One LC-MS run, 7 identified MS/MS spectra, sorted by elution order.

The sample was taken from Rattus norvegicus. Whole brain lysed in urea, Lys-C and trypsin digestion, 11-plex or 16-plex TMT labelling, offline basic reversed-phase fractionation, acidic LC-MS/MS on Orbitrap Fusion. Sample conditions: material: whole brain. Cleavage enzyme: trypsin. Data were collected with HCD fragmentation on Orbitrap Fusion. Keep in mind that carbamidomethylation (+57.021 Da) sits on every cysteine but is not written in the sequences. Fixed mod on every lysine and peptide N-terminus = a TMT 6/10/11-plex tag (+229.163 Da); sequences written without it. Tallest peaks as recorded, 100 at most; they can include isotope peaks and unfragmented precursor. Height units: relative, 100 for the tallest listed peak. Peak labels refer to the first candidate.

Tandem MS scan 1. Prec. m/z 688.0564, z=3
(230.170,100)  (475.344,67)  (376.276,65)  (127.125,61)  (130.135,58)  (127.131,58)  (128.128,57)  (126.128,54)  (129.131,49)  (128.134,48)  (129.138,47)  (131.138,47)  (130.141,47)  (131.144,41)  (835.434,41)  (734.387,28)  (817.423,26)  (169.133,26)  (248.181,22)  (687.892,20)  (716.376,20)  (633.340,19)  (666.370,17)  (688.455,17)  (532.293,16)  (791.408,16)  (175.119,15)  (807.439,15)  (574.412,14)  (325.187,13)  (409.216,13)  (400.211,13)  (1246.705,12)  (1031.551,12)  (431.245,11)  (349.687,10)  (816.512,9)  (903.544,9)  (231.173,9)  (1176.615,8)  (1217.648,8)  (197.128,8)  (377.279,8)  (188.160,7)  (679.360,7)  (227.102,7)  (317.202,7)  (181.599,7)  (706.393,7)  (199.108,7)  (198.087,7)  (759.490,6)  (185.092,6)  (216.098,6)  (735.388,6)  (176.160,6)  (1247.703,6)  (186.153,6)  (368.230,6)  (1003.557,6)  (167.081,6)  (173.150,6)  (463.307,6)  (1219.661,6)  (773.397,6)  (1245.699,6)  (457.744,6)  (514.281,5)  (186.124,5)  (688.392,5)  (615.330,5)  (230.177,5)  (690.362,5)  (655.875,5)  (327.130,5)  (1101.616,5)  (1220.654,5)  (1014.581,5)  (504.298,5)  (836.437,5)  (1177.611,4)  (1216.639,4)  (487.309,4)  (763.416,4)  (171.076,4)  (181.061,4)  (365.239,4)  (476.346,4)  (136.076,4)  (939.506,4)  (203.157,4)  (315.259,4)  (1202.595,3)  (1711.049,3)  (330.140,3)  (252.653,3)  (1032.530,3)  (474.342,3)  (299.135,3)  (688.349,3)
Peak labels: y1 at 376.276, y2 at 475.344, y3 at 574.412, y5 at 759.490, y6 at 816.512, y7 at 903.544, b1 at 317.202, b2 at 431.245, b3 at 532.293, b4 at 633.340, b5 at 734.387, b6 at 835.434, b8 at 1031.551, y8-NH3 at 1014.581, b3-H2O at 514.281, b4-H2O at 615.330, b5-H2O at 716.376, b6-H2O at 817.423, a3 at 504.298, a5 at 706.393, a6 at 807.439, a8 at 1003.557, int. PV-CO at 169.133, int. PV at 197.128, int. NT-H2O at 198.087, int. TP at 199.108, int. NT at 216.098, int. PVQ at 325.187, int. SGAN at 330.140, tag ion at 230.170, reporter at 126.128, reporter at 127.125, reporter at 127.131, reporter at 128.128, reporter at 128.134, reporter at 129.131, reporter at 129.138, reporter at 130.135, reporter at 130.141, reporter at 131.138, reporter at 131.144, tag ion 13C at 231.173, y1 13C at 377.279, y2 13C at 476.346, b5 13C at 735.388, b6 13C at 836.437
ID: SNTTTTPVQSGANVVK, 0.99
Formula: C82[13C]8H154N22[15N]2O30

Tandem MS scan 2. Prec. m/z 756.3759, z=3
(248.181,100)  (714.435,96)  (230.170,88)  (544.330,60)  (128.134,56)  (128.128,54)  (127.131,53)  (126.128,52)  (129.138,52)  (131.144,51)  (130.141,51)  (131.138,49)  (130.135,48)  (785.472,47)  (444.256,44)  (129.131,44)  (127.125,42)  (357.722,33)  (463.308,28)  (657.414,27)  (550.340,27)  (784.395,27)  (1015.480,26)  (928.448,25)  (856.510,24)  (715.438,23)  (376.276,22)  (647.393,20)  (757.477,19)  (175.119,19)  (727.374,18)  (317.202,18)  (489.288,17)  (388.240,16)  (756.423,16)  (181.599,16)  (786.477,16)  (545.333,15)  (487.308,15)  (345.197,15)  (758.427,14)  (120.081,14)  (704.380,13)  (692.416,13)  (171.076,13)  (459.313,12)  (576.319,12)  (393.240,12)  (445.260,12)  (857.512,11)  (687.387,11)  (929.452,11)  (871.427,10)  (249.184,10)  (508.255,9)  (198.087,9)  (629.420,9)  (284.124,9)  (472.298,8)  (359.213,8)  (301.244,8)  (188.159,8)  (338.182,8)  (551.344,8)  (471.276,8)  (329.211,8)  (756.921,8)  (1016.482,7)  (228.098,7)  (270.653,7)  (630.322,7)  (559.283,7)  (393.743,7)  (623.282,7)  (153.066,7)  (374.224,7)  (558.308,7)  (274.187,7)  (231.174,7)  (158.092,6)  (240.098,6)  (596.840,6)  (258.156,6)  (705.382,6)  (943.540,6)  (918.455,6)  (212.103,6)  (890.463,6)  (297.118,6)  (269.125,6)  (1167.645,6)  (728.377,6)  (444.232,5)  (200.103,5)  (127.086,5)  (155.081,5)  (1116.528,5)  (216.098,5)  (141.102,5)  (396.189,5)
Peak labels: y1 at 175.119, y4 at 508.255, y5 at 623.282, y7++ at 396.189, b1 at 317.202, b2 at 374.224, b3 at 487.308, b4 at 544.330, b5 at 657.414, b6 at 714.435, b7 at 785.472, b8 at 856.510, b9 at 943.540, y1-NH3 at 158.092, y2-CH4SO at 258.156, y2-NH3++ at 153.066, y4-CH4SO at 444.256, y5-CH4SO at 559.283, y6-CH4SO at 630.322, y7-CH4SO at 727.374, y8-CH4SO at 784.395, y9-CH4SO at 871.427, y10-CH4SO at 928.448, y11-CH4SO at 1015.480, y12-CH4SO at 1116.528, a3 at 459.313, a5 at 629.420, a7 at 757.477, int. ASG-H2O at 198.087, int. GAA at 200.103, int. ASG at 216.098, int. PAD at 284.124, tag ion at 230.170, reporter at 126.128, reporter at 127.125, reporter at 127.131, reporter at 128.128, reporter at 128.134, reporter at 129.131, reporter at 129.138, reporter at 130.135, reporter at 130.141, reporter at 131.138, reporter at 131.144, tag ion 13C at 231.174, y4-CH4SO 13C at 445.260, b4 13C at 545.333, b6 13C at 715.438, y7-CH4SO 13C at 728.377, b7 13C at 786.477, b8 13C at 857.512, y10-CH4SO 13C at 929.452, y11-CH4SO 13C at 1016.482
ID: SGLGLGAASGSTSGSGPADSVM(ox)R, 0.99
Formula: C88[13C]4H156N27[15N]O36S

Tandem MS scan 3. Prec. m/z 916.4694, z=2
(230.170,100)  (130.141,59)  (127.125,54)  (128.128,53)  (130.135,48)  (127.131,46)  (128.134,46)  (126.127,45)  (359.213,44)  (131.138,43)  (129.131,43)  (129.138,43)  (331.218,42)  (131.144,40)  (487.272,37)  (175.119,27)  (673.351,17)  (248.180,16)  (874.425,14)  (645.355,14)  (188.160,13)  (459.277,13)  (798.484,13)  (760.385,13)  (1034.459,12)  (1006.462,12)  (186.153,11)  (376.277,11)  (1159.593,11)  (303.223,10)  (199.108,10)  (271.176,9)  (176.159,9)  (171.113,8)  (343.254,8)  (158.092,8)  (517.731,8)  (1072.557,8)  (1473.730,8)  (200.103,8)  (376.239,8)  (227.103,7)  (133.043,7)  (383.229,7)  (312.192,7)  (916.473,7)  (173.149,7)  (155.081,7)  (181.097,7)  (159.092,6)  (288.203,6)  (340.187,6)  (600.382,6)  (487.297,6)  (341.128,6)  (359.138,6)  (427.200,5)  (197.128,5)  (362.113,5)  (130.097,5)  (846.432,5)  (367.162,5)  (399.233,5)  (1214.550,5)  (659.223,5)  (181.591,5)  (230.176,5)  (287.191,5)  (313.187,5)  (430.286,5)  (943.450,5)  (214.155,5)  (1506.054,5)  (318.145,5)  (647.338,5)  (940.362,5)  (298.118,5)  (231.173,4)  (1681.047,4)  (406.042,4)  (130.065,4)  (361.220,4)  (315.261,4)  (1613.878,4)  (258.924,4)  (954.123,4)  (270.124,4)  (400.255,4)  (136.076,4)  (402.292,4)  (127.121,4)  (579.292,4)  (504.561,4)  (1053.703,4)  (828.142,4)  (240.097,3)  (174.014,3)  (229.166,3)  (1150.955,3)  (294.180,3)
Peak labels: y1 at 175.119, y2 at 288.203, y4 at 487.297, y5 at 600.382, y7 at 798.484, y9 at 1072.557, y10 at 1159.593, y12 at 1473.730, b1 at 359.213, b2 at 487.272, b3 at 673.351, b4 at 760.385, b5 at 874.425, b6 at 1034.459, y1-NH3 at 158.092, y2-NH3 at 271.176, y3-NH3 at 399.233, b8-H2O at 1214.550, a1 at 331.218, a2 at 459.277, a3 at 645.355, a5 at 846.432, a6 at 1006.462, precursor++ at 916.473, int. PTI-H2O at 294.180, int. PTI at 312.192, int. IAQ at 313.187, int. CPT-H2O at 341.128, int. CPT at 359.138, int. SNC at 362.113, int. PTIA at 383.229, immonium C(cam) at 133.043, immonium W at 159.092, tag ion at 230.170, reporter at 126.127, reporter at 127.121, reporter at 127.125, reporter at 127.131, reporter at 128.128, reporter at 128.134, reporter at 129.131, reporter at 129.138, reporter at 130.135, reporter at 130.141, reporter at 131.138, reporter at 131.144, tag ion 13C at 231.173
ID: EQWSNCPTIAQIR, 0.99
Formula: C76[13C]4H127N22[15N]O24S

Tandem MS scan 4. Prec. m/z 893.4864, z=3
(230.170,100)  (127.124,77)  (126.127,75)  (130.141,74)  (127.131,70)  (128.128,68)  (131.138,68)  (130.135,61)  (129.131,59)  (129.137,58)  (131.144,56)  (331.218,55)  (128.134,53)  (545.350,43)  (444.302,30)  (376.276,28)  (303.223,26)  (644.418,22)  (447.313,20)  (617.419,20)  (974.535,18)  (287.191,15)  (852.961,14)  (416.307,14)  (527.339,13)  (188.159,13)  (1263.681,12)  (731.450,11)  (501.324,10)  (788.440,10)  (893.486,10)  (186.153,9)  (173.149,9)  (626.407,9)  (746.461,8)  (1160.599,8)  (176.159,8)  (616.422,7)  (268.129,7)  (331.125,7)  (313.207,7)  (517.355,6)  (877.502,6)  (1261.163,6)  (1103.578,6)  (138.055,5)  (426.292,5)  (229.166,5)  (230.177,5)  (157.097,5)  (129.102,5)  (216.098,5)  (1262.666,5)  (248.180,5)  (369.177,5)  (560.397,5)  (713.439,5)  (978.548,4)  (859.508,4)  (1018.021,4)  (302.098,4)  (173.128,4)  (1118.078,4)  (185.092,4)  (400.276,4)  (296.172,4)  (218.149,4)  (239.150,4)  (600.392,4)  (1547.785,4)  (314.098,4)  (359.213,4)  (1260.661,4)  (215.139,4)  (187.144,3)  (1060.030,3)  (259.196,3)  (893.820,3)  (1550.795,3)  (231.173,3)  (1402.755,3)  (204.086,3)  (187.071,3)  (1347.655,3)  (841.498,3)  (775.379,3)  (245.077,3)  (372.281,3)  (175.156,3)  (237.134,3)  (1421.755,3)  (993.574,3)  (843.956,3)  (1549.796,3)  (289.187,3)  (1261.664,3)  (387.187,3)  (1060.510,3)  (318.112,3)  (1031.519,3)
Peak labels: y1 at 376.276, y2 at 447.313, y3 at 560.397, y4 at 617.419, y5 at 746.461, y6 at 877.502, y7 at 978.548, y10 at 1263.681, y13++ at 788.440, y14++ at 852.961, y17++ at 1018.021, y19++ at 1118.078, b1 at 331.218, b2 at 444.302, b3 at 545.350, b4 at 644.418, b5 at 731.450, b6 at 859.508, b7 at 974.535, b8 at 1103.578, b9 at 1160.599, b17++ at 1031.519, b18++ at 1060.030, y4-NH3 at 600.392, y11-NH3 at 1402.755, y14-H2O++ at 843.956, b2-H2O at 426.292, b3-H2O at 527.339, b4-H2O at 626.407, b5-H2O at 713.439, b6-H2O at 841.498, a1 at 303.223, a2 at 416.307, a3 at 517.355, a4 at 616.422, precursor+++ at 893.486, int. GV-CO at 129.102, int. GV at 157.097, int. PS at 185.092, int. EG at 187.071, int. IT-CO at 187.144, int. IT at 215.139, int. SQ at 216.098, int. DE at 245.077, int. DEG at 302.098, int. MEG at 318.112, int. SQD at 331.125, int. PSTT at 387.187, tag ion at 230.170, reporter at 126.127, reporter at 127.124, reporter at 127.131, reporter at 128.128, reporter at 128.134, reporter at 129.131, reporter at 129.137, reporter at 130.135, reporter at 130.141, reporter at 131.138, reporter at 131.144, tag ion 13C at 231.173, precursor+++ 13C at 893.820
ID: TITVSQDEGVRPSTTMEGLAK, 0.99
Formula: C108[13C]8H198N28[15N]2O39S

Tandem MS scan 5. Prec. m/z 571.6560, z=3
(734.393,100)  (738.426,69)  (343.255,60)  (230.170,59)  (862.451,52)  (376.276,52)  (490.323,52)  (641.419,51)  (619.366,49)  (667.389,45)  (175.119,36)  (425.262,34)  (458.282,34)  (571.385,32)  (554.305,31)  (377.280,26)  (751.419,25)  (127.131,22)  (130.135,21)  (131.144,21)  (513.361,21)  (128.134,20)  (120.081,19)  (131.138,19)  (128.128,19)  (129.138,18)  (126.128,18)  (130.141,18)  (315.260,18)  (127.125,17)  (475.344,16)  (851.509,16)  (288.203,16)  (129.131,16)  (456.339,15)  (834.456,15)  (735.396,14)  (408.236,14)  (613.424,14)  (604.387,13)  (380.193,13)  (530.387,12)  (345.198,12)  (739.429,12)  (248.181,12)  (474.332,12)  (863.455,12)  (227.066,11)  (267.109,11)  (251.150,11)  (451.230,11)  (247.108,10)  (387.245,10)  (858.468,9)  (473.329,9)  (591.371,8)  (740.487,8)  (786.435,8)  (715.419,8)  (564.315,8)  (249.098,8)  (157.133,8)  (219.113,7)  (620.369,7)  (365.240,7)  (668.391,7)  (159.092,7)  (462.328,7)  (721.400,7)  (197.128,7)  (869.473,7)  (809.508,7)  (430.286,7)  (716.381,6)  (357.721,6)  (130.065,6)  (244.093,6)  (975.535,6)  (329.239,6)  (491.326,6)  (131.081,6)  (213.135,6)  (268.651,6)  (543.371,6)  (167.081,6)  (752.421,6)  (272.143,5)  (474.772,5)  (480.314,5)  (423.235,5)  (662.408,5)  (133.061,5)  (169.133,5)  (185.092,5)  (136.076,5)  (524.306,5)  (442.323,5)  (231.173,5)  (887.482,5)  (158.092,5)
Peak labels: y1 at 175.119, y2 at 288.203, y3 at 425.262, y3++ at 213.135, y4 at 554.305, y5 at 667.389, y6 at 738.426, y7 at 851.509, b1 at 343.255, b2 at 490.323, b3 at 619.366, b4 at 734.393, b5 at 862.451, b6 at 975.535, y1-NH3 at 158.092, y3-NH3 at 408.236, y4-H2O++ at 268.651, y6-NH3 at 721.400, b4-H2O at 716.381, a1 at 315.260, a2 at 462.328, a3 at 591.371, a5 at 834.456, int. DQ at 244.093, int. EH-H2O at 249.098, int. HL at 251.150, int. EH at 267.109, int. LEH at 380.193, int. ALEH at 451.230, immonium F at 120.081, tag ion at 230.170, reporter at 126.128, reporter at 127.125, reporter at 127.131, reporter at 128.128, reporter at 128.134, reporter at 129.131, reporter at 129.138, reporter at 130.135, reporter at 130.141, reporter at 131.138, reporter at 131.144, tag ion 13C at 231.173, b2 13C at 491.326, b3 13C at 620.369, y5 13C at 668.391, b4 13C at 735.396, y6 13C at 739.429, b5 13C at 863.455
ID: LFEDQLALEHLR, 0.99
Formula: C75[13C]4H126N19[15N]O22

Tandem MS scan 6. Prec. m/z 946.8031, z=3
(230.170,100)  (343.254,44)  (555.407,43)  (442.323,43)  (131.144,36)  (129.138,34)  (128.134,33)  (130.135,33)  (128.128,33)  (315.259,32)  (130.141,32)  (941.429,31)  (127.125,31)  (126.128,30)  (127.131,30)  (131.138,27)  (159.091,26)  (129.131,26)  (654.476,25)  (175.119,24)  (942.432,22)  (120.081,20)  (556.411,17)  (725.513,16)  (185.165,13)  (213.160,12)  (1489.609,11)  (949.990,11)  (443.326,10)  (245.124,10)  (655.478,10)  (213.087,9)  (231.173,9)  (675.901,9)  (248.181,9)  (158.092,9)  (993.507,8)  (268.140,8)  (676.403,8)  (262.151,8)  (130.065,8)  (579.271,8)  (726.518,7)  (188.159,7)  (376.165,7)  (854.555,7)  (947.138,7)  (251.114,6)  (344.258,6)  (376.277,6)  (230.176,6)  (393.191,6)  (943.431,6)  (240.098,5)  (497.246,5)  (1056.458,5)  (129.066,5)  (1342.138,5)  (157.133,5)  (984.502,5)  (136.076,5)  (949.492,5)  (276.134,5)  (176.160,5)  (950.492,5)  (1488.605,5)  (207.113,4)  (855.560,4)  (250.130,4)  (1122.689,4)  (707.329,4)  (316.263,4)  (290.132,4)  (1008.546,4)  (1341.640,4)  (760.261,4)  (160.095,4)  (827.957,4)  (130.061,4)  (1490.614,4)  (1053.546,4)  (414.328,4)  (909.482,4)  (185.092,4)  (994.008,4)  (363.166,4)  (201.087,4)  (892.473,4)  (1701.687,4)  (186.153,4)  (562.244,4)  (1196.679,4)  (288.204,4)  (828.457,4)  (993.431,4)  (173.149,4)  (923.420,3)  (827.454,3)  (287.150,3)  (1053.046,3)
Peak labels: y1 at 175.119, y2 at 262.151, y3 at 393.191, y4 at 579.271, y5 at 707.329, y7 at 941.429, y8 at 1056.458, y12 at 1488.605, b1 at 343.254, b2 at 442.323, b3 at 555.407, b4 at 654.476, b5 at 725.513, b6 at 854.555, b10++ at 675.901, b13++ at 827.454, b15++ at 949.492, y1-NH3 at 158.092, y2-NH3 at 245.124, y3-NH3 at 376.165, y4-NH3 at 562.244, y7-H2O at 923.420, a1 at 315.259, a2 at 414.328, int. PD-CO at 185.092, int. VL-CO at 185.165, int. AE at 201.087, int. PD at 213.087, int. VL at 213.160, int. FQ at 276.134, int. SFQ at 363.166, int. QRPD at 497.246, immonium F at 120.081, immonium W at 159.091, tag ion at 230.170, reporter at 126.128, reporter at 127.125, reporter at 127.131, reporter at 128.128, reporter at 128.134, reporter at 129.131, reporter at 129.138, reporter at 130.135, reporter at 130.141, reporter at 131.138, reporter at 131.144, immonium W 13C at 160.095, tag ion 13C at 231.173, a1 13C at 316.263, b1 13C at 344.258, b2 13C at 443.326, b3 13C at 556.411, b4 13C at 655.478, b10++ 13C at 676.403, b5 13C at 726.518, b13++ 13C at 827.957, b13++ 13C2 at 828.457, b6 13C at 855.560, y7 13C at 942.432, y7 13C2 at 943.431, b15++ 13C at 949.990, b15++ 13C2 at 950.492
ID: IVLVAEQRPDSSEEDSFQWMSR, 0.99
Formula: C120[13C]4H193N32[15N]O41S

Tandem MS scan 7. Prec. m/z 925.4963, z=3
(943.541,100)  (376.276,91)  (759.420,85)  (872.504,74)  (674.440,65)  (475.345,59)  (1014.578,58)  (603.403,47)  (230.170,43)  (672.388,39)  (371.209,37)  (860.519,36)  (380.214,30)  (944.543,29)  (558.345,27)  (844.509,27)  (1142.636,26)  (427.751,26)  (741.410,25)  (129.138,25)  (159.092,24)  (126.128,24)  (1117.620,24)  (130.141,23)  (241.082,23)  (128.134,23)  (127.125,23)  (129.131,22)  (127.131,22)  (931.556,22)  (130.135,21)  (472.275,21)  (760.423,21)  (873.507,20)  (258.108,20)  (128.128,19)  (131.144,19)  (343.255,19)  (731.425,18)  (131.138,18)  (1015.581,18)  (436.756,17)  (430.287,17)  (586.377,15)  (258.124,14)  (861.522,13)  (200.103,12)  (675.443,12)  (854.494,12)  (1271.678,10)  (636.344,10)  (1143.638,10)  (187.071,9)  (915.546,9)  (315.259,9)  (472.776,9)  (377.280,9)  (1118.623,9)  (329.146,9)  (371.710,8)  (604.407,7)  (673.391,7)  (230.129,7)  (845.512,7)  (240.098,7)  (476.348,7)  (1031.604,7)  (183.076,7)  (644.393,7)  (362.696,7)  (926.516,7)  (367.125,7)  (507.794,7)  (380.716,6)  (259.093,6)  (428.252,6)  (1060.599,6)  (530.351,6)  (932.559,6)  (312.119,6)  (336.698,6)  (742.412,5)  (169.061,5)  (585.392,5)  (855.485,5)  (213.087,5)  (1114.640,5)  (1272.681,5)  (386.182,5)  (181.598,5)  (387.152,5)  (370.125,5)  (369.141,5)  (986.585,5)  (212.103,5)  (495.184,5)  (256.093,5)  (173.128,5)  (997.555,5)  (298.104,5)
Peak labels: y1 at 376.276, y2 at 475.345, y3 at 603.403, y4 at 674.440, y5 at 860.519, y6 at 931.556, y7 at 1060.599, y8 at 1117.620, b1 at 343.255, b2 at 430.287, b3 at 558.345, b4 at 672.388, b5 at 759.420, b6 at 872.504, b7 at 943.541, b8 at 1014.578, b9 at 1142.636, b10 at 1271.678, y3-H2O at 585.392, y3-NH3 at 586.377, b5-H2O at 741.410, b6-H2O at 854.494, b6-NH3 at 855.485, b8-NH3 at 997.555, a1 at 315.259, a3 at 530.351, a4 at 644.393, a5 at 731.425, a6 at 844.509, a7 at 915.546, a8 at 986.585, a9 at 1114.640, int. EG-H2O at 169.061, int. EG at 187.071, int. AQ at 200.103, int. AW-CO at 230.129, int. QE-H2O at 240.098, int. EE-H2O at 241.082, int. QE at 258.108, int. AW at 258.124, int. EE at 259.093, int. AQE at 329.146, int. QEE-H2O at 369.141, int. WAQ at 386.182, int. QEE at 387.152, immonium W at 159.092, tag ion at 230.170, reporter at 126.128, reporter at 127.125, reporter at 127.131, reporter at 128.128, reporter at 128.134, reporter at 129.131, reporter at 129.138, reporter at 130.135, reporter at 130.141, reporter at 131.138, reporter at 131.144, y1 13C at 377.280, y2 13C at 476.348, y3 13C at 604.407, b4 13C at 673.391, y4 13C at 675.443, b5-H2O 13C at 742.412, b5 13C at 760.423, a6 13C at 845.512, y5 13C at 861.522, b6 13C at 873.507, y6 13C at 932.559, b7 13C at 944.543, b8 13C at 1015.581, y8 13C at 1118.623, b9 13C at 1143.638, b10 13C at 1272.681
ID: LSQNSLAAQEEGSLGEAWAQVK, 0.99
Formula: C115[13C]8H198N30[15N]2O40